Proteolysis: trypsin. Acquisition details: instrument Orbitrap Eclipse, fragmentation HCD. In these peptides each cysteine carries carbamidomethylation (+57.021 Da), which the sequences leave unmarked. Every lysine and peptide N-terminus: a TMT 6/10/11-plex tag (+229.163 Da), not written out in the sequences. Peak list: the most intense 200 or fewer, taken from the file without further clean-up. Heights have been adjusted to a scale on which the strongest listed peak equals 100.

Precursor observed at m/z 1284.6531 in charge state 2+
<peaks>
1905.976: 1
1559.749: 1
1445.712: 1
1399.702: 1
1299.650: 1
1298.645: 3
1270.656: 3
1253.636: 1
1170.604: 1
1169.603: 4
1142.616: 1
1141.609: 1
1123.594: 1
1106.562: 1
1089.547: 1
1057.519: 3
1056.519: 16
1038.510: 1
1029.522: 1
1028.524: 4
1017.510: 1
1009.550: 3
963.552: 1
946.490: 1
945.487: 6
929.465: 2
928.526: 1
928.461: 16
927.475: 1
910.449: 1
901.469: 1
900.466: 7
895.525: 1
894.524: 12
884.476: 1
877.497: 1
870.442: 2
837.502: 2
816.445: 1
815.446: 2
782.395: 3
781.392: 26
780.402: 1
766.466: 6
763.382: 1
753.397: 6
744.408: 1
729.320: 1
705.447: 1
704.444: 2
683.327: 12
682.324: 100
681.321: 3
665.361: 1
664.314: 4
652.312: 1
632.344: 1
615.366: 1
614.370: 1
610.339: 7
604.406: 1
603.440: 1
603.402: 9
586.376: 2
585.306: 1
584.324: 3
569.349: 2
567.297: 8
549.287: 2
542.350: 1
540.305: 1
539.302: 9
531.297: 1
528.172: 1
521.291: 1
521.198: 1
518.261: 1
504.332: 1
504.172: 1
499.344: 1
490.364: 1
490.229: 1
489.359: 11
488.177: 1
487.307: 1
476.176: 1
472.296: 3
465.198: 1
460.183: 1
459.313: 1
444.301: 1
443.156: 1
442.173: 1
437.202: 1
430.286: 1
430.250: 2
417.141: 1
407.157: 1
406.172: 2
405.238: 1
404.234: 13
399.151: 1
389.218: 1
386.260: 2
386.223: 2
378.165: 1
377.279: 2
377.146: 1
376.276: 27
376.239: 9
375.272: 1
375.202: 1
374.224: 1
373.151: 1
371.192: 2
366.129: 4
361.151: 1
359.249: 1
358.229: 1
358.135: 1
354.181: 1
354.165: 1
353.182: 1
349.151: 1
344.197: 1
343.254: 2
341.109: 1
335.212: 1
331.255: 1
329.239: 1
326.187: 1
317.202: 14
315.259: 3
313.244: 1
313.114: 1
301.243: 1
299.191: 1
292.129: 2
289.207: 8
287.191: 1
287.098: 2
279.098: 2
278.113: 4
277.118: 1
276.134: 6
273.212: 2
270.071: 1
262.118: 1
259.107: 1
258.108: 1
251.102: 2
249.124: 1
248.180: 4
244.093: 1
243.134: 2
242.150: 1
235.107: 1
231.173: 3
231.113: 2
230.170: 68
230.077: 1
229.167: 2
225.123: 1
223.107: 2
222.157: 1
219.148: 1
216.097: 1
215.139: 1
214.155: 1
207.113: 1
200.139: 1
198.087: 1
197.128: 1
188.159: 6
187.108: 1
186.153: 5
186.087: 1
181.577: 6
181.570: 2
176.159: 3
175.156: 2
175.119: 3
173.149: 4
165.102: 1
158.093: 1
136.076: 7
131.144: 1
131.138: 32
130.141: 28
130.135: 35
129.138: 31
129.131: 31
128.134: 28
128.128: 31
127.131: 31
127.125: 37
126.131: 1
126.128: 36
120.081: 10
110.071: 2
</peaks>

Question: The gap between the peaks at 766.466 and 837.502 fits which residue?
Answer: Taking the difference yields 71.036, in agreement with alanine (A), residue mass 71.037.

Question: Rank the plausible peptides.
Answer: SSYDVFQLEFNDGAYNIK (0.99)

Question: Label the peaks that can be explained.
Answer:
- y1 +K, 376.276
- y2 +I, 489.359
- y3 +N, 603.402
- y4 +Y, 766.466
- y5 +A, 837.502
- y6 +G, 894.524
- y7 +D, 1009.550
- y8 +N, 1123.594
- y9 +F, 1270.656
- y10 +E, 1399.702
- b1 +S, 317.202
- b2 +S, 404.234
- b3 +Y, 567.297
- b4 +D, 682.324
- b5 +V, 781.392
- b6 +F, 928.461
- b7 +Q, 1056.519
- b8 +L, 1169.603
- b9 +E, 1298.645
- b10 +F, 1445.712
- b11 +N, 1559.749
- y1-NH3, 359.249
- y3-NH3, 586.376
- y6-NH3, 877.497
- y8-NH3, 1106.562
- y9-NH3, 1253.636
- b2-H2O, 386.223
- b3-H2O, 549.287
- b4-H2O, 664.314
- b5-H2O, 763.382
- b6-H2O, 910.449
- b7-H2O, 1038.510
- a1, 289.207
- a2, 376.239
- a3, 539.302
- a5, 753.397
- a6, 900.466
- a7, 1028.524
- a8, 1141.609
- int. AY-CO, 207.113
- int. QL-CO, 214.155
- int. LE-CO, 215.139
- int. SY-CO, 223.107
- int. LE-H2O, 225.123
- int. ND, 230.077
- int. AY, 235.107
- int. QL, 242.150
- int. LE, 243.134
- int. DGA, 244.093
- int. EF-CO, 249.124
- int. SY, 251.102
- int. EF-H2O, 259.107
- int. FN, 262.118
- int. FQ, 276.134
- int. EF, 277.118
- int. YN, 278.113
- int. YD, 279.098
- int. NDG, 287.098
- int. GAY, 292.129
- int. AYN, 349.151
- int. QLE-H2O, 353.182
- int. NDGA, 358.135
- int. SYD, 366.129
- int. QLE, 371.192
- int. VFQ, 375.202
- int. FND, 377.146
- int. YDV, 378.165
- int. FQL, 389.218
- int. GAYN, 406.172
- int. DGAY, 407.157
- int. SYDV, 465.198
- int. DVFQ, 490.229
- int. FQLE, 518.261
- F immonium, 120.081
- Y immonium, 136.076
- whole tag, 230.170
- reporter, 126.128
- reporter, 126.131
- reporter, 127.125
- reporter, 127.131
- reporter, 128.128
- reporter, 128.134
- reporter, 129.131
- reporter, 129.138
- reporter, 130.135
- reporter, 130.141
- reporter, 131.138
- reporter, 131.144
- whole tag+i, 231.173
- y1+i, 377.279
- b2+i, 405.238
- y2+i, 490.364
- a3+i, 540.305
- y3+i, 604.406
- b4+i, 683.327
- b5+i, 782.395
- y6+i, 895.525
- a6+i, 901.469
- b6+i, 929.465
- a7+i, 1029.522
- b7+i, 1057.519
- a8+i, 1142.616
- b8+i, 1170.604
- b9+i, 1299.650

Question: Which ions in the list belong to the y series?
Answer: y1, y2, y3, y4, y5, y6, y7, y8, y9 and y10.